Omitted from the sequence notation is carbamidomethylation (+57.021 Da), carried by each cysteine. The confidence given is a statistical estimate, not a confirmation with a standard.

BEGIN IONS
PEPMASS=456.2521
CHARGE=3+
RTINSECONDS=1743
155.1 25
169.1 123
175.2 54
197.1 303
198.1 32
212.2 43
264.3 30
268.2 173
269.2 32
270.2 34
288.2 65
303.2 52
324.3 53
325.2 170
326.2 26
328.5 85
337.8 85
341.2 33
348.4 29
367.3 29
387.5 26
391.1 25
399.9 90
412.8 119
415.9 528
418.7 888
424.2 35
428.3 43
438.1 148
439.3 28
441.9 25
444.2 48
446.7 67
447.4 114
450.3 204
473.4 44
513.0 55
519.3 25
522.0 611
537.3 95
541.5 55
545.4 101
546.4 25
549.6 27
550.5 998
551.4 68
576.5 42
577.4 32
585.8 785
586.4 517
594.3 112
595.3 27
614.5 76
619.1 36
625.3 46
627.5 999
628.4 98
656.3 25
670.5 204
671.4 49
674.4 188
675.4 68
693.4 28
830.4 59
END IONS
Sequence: (+26.02)-LGAGPDGVEEIKR
Probability: 0.80
Measured neutral mass: 1365.734 Da
Annotation: [(169.1, "a2"), (175.2, "y1"), (197.1, "b2"), (268.2, "b3"), (303.2, "y2"), (325.2, "b4"), (337.8, "y5(2+)"), (415.9, "y7(2+)"), (450.3, "prec-H2O(3+)"), (473.4, "y8(2+)"), (519.3, "b6-H2O"), (522.0, "y9(2+)"), (537.3, "b6"), (545.4, "y4"), (546.4, "y4+i"), (550.5, "y10(2+)"), (585.8, "y11(2+)"), (594.3, "b7"), (595.3, "b7+i"), (614.5, "y12(2+)"), (674.4, "y5"), (693.4, "b8"), (830.4, "y7")]

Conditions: Sample details: run type: standard; material: synthetic tryptic peptide pool. MS2 spectra: CID, acquired on Orbitrap Fusion ETD. Low-resolution MS/MS; allow 0.5 m/z on fragment masses. These are synthetic peptides, not a digest.